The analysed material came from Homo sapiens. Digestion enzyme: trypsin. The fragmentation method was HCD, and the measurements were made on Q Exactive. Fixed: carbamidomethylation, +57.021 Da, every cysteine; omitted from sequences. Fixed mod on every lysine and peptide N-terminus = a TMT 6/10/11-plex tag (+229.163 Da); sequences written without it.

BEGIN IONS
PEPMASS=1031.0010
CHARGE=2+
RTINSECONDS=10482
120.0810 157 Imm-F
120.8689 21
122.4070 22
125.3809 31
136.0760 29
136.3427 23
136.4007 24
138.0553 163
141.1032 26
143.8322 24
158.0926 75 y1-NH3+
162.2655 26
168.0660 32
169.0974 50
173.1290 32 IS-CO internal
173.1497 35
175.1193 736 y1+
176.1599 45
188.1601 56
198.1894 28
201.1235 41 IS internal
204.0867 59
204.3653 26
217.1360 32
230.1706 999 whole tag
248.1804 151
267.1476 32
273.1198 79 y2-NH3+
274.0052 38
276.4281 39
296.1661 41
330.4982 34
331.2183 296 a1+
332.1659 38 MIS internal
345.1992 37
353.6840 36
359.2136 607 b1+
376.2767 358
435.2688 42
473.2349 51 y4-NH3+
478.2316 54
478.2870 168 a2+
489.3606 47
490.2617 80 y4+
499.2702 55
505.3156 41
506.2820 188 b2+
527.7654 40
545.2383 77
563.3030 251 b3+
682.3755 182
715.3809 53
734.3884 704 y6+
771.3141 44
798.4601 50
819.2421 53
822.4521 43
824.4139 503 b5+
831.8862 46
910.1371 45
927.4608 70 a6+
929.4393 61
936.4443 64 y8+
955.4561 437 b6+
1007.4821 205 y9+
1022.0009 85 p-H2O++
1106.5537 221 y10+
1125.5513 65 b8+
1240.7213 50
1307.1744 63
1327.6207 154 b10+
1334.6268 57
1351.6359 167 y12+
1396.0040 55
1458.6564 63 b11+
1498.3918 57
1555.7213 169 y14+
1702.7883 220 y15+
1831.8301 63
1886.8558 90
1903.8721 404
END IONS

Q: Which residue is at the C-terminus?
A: Arginine, R.

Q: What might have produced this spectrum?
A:
- EFGFNMVASDMISLDR (99%)